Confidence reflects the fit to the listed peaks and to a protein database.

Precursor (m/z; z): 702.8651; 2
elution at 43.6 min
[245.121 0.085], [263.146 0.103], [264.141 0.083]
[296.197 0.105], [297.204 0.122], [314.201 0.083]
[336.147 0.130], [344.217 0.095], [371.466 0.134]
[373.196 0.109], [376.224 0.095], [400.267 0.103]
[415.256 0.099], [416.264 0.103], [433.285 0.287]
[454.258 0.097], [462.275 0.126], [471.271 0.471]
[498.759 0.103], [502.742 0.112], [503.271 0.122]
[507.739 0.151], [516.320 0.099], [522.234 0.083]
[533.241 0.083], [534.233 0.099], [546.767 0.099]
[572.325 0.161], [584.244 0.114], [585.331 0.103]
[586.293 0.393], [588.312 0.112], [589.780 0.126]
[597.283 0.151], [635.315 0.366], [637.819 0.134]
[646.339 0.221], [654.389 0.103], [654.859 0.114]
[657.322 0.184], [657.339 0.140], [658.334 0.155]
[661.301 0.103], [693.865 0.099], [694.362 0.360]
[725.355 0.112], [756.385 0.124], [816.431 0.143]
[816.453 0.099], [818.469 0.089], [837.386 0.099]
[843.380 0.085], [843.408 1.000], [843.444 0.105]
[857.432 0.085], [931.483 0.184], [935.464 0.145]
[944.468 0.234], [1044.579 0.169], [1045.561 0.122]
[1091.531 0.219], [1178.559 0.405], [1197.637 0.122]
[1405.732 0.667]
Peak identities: y4+ (471.271), y5+ +D (586.293), y6+ +A (657.339), y7+ +W (843.408), y8+ +T (944.468), y9+ +F (1091.531), y10+ +S (1178.559), y10++ (589.780), b3+ +LLS (314.201), y11-NH3++ (637.819), b3-H2O+ (296.197), precursor-H2O++ (693.865), precursor-NH3++ (694.362), int(SFTW) (522.234)
Putative IDs: {"LLSFTWADQPAR": "very high"}
Molecular formula: C65H97N17O18
Precursor mass error: -2.9 ppm
Matched intensity: 36%
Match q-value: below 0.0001
Protein match: DUF2332 domain-containing protein (CCNA_03246, A0A0H3CCU0)
Protein positions: 217-228
Order not fixed by the main ion series: Q9-R12

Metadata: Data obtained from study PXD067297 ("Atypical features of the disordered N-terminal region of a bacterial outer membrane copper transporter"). organism=Caulobacter vibrioides NA1000. Proteins were subjected to digestion with trypsin. Mass spectrometer: timsTOF Pro.